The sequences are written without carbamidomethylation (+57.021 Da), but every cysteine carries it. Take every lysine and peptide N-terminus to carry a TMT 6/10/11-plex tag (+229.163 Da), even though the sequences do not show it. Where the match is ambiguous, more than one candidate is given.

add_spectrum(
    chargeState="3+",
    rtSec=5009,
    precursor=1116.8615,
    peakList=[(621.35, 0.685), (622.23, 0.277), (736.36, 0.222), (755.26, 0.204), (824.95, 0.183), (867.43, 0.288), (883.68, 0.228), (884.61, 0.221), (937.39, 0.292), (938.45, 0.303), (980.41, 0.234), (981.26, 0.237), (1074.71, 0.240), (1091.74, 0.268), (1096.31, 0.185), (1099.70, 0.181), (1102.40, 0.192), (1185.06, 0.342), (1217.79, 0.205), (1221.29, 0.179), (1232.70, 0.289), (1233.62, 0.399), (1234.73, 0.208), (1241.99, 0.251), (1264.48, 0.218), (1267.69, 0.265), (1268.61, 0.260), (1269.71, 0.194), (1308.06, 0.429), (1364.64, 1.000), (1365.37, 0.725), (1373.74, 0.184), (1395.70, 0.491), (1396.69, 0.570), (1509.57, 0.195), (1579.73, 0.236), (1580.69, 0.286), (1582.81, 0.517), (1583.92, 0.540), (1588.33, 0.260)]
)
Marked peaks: 621.35: y5+, 736.36: y6+ +D, 867.43: y7+ +M, 980.41: y8+ +L, 1395.70: y11+ +YDH, 1579.73: y13+ +AL, 883.68: y14++ +W, 938.45: b6+, 1185.06: b18++, 1241.99: b19++ +L, 1364.64: b21++ +MD, 1232.70: y10+ or b19-H2O++, 622.23: y5+ isotope, 1580.69: y13+ isotope
Match: DTN[+0.9840]YTLNTDSLDWALYDHLMDFLADR (45%) / DTNYTLN[+0.9840]TDSLDWALYDHLMDFLADR (10%) / DTNYTLNTDSLDWALYDHLMDFLADR picked at isotope +1 (5%)
Neutral mass: 3347.563 Da

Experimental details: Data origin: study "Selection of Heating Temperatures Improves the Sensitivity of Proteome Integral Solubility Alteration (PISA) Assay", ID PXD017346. Species of origin: Homo sapiens. Sample details: material: cell line lysate. Proteins were digested with trypsin. These are CID spectra acquired on Orbitrap Fusion. Expect fragment mass errors of up to 0.5 m/z.